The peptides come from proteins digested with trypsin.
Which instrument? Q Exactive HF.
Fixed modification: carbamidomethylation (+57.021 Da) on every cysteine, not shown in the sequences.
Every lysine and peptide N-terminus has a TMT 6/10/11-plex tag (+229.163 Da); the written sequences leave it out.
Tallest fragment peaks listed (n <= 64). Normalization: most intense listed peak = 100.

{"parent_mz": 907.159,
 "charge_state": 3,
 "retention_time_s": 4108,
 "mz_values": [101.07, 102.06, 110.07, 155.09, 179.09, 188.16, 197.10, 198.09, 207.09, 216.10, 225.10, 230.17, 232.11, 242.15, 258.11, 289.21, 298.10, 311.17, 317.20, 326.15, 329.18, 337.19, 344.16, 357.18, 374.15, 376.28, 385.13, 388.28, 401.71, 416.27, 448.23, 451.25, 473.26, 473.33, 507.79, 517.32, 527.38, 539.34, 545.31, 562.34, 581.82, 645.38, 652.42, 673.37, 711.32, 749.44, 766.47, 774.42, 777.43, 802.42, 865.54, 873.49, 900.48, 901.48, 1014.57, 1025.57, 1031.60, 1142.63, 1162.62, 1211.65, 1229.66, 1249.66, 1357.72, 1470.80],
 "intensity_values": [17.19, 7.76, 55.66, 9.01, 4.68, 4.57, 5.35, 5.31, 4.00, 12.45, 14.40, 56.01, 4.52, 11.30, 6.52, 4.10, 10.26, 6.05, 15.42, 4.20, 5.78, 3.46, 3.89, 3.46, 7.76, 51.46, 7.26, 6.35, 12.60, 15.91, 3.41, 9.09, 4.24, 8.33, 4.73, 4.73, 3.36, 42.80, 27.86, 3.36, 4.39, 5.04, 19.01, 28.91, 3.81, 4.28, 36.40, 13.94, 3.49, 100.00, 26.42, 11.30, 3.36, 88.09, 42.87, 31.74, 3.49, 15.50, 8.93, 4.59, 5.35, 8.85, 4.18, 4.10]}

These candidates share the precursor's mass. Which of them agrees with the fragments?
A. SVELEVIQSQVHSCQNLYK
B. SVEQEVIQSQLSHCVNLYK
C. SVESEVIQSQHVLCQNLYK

Option B: SVEQEVIQSQLSHCVNLYK. b and y ions matched in the spectrum: 7 for A, 20 for B and 7 for C.

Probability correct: 99%
Fragment matches: 101.07 is immonium Q, 102.06 is immonium E, 110.07 is immonium H, 197.10 is SH-CO internal, 198.09 is QS-H2O internal, 207.09 is SH-H2O internal, 216.10 is QS internal, 225.10 is SH internal, 230.17 is cleaved tag, 242.15 is IQ internal, 258.11 is EQ internal, 289.21 is a1, 298.10 is HC internal, 311.17 is IQS-H2O internal, 317.20 is b1, 326.15 is QSQ-H2O internal, 329.18 is IQS internal, 344.16 is QSQ internal, 357.18 is VEQ internal, 374.15 is CVN internal, 376.28 is y1, 385.13 is SHC internal, 388.28 is a2, 416.27 is b2, 517.32 is a3, 539.34 is y2, 545.31 is b3, 581.82 is y7(2+), 645.38 is a4, 652.42 is y3, 673.37 is b4, 749.44 is y4-NH3, 766.47 is y4, 774.42 is a5, 802.42 is b5, 865.54 is y5, 873.49 is a6, 901.48 is b6, 1014.57 is b7, 1025.57 is y6, 1142.63 is b8, 1162.62 is y7, 1211.65 is b9-H2O, 1229.66 is b9, 1249.66 is y8, 1357.72 is b10, 1470.80 is b11